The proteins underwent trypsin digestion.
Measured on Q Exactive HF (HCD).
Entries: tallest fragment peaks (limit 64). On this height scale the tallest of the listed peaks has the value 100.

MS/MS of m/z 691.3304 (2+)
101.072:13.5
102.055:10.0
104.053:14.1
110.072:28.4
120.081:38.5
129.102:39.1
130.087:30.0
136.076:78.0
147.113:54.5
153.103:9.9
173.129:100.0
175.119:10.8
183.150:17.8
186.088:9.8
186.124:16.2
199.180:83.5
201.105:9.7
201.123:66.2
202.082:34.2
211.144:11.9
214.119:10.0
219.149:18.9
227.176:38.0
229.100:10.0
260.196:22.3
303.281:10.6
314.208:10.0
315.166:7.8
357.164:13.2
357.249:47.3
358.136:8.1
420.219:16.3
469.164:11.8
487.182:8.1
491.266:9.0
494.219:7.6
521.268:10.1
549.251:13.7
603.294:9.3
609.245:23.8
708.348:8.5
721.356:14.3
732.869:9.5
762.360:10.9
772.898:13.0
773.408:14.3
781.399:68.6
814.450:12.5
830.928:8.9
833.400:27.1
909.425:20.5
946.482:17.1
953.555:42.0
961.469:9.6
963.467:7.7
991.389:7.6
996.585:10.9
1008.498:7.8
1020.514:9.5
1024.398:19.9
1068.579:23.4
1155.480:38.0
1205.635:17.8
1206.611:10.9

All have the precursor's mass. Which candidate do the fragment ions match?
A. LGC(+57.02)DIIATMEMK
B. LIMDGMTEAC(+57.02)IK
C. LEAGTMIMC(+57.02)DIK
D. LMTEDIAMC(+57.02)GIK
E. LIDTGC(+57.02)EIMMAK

Answer: B (LIMDGMTEAC(+57.02)IK).

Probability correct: 99%
Labelled peaks: 147.113: y1 +K | 260.196: y2 +I | 491.266: y4 +AC(+57.02) | 721.356: y6 +TE | 909.425: y8 +GM | 1155.480: y10 +MD | 227.176: b2 +LI | 762.360: b7 | 129.102: y1-H2O | 130.087: y1-NH3 | 199.180: a2 | 102.055: immonium E | 104.053: immonium M
Looks chimeric with: FVSQTNGNLYIANVEASDK/3 at m/z 690.68, with 549.251: y5 | 833.400: y8 | 946.482: y9 | 961.469: b9